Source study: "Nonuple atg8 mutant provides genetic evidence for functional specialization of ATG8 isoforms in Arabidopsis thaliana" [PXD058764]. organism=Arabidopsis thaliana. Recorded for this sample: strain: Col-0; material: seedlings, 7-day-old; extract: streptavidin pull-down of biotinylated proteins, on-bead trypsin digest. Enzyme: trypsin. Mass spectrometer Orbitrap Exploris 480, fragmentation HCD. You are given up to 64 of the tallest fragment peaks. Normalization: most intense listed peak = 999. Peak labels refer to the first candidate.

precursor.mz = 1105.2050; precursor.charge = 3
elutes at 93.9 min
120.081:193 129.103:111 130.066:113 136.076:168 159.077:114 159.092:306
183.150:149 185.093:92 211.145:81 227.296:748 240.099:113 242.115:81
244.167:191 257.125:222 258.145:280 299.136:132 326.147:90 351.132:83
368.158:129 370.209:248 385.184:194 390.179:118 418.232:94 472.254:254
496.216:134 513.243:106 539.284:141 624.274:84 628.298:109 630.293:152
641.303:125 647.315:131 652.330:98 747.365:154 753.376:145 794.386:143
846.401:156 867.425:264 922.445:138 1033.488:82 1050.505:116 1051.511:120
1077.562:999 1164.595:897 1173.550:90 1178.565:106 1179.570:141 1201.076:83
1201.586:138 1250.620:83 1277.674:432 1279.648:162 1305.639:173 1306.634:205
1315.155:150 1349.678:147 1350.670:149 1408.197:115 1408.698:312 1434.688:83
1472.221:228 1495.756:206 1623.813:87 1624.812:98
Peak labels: 244.167 -> y2 +PK, 418.232 -> y4 +SS, 652.330 -> y6 +SF, 753.376 -> y7 +T, 867.425 -> y8 +N, 1077.562 -> y10 +PI, 539.284 -> y10²⁺, 1164.595 -> y11 +S, 1277.674 -> y12 +L, 1495.756 -> y14 +SM, 1623.813 -> y15 +Q, 159.077 -> b2 +SA, 258.145 -> b3 +V, 647.315 -> b6 +FNQ, 794.386 -> b7 +F, 922.445 -> b8 +Q, 1050.505 -> b9 +Q, 1178.565 -> b10 +Q, 1306.634 -> b11 +Q, 1434.688 -> b12 +Q, 129.103 -> y1-H2O, 630.293 -> b6-NH3, 183.150 -> int. PI-CO, 185.093 -> int. SP, 211.145 -> int. PI, 257.125 -> int. QQ, 385.184 -> int. QQQ, 390.179 -> int. FNQ, 513.243 -> int. QQQQ, 120.081 -> imm F, 1051.511 -> b9 iso1, 1179.570 -> b10 iso1, 1624.812 -> y15 iso1
Candidate sequences:
  SAVFNQFQQQQQQQQSMLSPINTSFSSPK, 0.99
Modified residues: none | Formula: C143H221N41O48S | Calculated monoisotopic mass: 3312.5833 Da | Error: +3.0 ppm | Bonds covered: 19 of 28 | Order not shown by the fragments: S1-A2, F4-Q6, S16-M17, P20-I21, S24-F25, P28-K29